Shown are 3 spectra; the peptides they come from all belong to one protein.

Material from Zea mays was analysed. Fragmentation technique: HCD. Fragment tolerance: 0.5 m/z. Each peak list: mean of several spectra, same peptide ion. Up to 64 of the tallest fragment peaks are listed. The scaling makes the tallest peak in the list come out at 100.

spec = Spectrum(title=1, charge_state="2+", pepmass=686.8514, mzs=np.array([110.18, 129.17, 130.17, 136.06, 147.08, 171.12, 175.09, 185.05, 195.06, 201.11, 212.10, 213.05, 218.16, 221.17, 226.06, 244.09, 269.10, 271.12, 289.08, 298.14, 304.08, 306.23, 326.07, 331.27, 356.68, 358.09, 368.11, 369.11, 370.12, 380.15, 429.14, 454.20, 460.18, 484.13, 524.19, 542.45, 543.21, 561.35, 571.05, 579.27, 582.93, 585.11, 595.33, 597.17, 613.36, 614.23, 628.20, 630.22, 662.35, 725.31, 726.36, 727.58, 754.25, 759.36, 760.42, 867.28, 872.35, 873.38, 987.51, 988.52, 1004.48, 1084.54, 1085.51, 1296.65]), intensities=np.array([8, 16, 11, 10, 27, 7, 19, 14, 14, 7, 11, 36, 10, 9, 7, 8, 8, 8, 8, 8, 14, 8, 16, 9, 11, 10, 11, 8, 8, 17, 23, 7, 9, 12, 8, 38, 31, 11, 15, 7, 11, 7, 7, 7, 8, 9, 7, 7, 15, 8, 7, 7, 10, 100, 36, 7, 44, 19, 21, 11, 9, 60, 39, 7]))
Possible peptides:
1. SSNPDLPTTEIAK (prob. 99%)
Ion assignments:
129.17 → y1-H2O
147.08 → y1 or a2
175.09 → b2
201.11 → y2-NH3
218.16 → y2
271.12 → b3-H2O
289.08 → b3
331.27 → y3
358.09 → a4
368.11 → b4-H2O
380.15 → y7^2
460.18 → y4
484.13 → b5-NH3
561.35 → y5
597.17 → b6-NH3
614.23 → b6
662.35 → y6
759.36 → y7
760.42 → y7 isotope
872.35 → y8
873.38 → y8 isotope
987.51 → y9
988.52 → y9 isotope
1084.54 → y10
1085.51 → y10 isotope

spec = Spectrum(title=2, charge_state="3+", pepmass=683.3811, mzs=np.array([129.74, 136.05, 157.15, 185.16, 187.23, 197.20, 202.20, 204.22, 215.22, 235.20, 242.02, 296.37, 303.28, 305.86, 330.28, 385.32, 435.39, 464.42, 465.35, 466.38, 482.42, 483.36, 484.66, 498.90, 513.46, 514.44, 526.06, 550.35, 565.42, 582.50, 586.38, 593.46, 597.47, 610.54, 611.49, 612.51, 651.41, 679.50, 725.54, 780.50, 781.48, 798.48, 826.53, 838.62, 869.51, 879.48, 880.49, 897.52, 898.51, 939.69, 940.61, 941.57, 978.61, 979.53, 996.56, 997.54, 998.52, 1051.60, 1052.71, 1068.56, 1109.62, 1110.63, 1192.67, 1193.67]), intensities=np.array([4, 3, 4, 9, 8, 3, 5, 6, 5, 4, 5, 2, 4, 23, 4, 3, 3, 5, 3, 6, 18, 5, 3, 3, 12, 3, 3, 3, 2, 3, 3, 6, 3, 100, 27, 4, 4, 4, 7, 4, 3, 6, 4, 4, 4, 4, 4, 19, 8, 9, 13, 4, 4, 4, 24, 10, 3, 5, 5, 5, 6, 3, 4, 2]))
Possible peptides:
1. SNNPHTFVVITLDPPIRK (prob. 99%)
Ion assignments:
185.16 → b2-NH3
202.20 → b2
303.28 → y2
305.86 → y5^2
498.90 → b9^2
513.46 → y4
514.44 → y4 isotope
550.35 → b5
593.46 → y5-NH3
610.54 → y5
611.49 → y5 isotope
651.41 → b6
725.54 → y6
780.50 → b7-H2O
798.48 → b7
838.62 → y7
869.51 → a8
879.48 → b8-H2O
880.49 → b8-NH3
897.52 → b8
898.51 → b8 isotope
939.69 → y8
978.61 → b9-H2O
979.53 → b9-NH3
996.56 → b9
997.54 → b9 isotope
1052.71 → y9
1109.62 → b10
1110.63 → b10 isotope
1192.67 → b11-H2O

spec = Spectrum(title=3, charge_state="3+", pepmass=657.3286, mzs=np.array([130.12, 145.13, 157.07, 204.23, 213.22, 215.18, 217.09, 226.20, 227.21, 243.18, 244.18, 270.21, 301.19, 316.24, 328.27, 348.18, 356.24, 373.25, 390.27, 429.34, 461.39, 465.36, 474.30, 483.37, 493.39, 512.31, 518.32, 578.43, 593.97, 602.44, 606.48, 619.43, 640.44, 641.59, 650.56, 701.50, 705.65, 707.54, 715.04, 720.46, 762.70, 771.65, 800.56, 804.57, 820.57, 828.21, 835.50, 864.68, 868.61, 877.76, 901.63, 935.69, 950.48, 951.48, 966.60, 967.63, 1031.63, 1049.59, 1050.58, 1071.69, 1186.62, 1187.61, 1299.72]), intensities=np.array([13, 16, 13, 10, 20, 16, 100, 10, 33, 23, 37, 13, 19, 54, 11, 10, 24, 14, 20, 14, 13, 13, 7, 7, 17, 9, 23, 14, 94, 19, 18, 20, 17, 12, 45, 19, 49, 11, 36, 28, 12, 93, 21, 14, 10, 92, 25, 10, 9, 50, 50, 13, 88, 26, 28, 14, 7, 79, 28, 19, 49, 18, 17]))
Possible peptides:
1. TDVLLELHVDDTTGANEK (prob. 99%)
Ion assignments:
130.12 → y1-NH3
217.09 → b2
316.24 → b3
373.25 → y3-NH3
390.27 → y3
429.34 → b4
461.39 → y4 or b8^2
518.32 → y5
593.97 → y11^2
602.44 → y6-NH3
619.43 → y6
650.56 → y12^2
715.04 → y13^2
720.46 → y7
771.65 → y14^2
828.21 → y15^2
835.50 → y8
868.61 → y16-H2O^2
877.76 → y16^2
950.48 → y9
951.48 → y9 isotope
1031.63 → y10-H2O
1049.59 → y10
1050.58 → y10 isotope
1186.62 → y11
1187.61 → y11 isotope
1299.72 → y12

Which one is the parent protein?
FACT complex subunit SSRP1 (SSRP1, Q9LEF5).

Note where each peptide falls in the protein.
TDVLLELHVDDTTGANEK (145-162), SNNPHTFVVITLDPPIRK (257-274), SSNPDLPTTEIAK (577-589).

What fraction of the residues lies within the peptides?
Of 639 residues, they cover 49 (8%).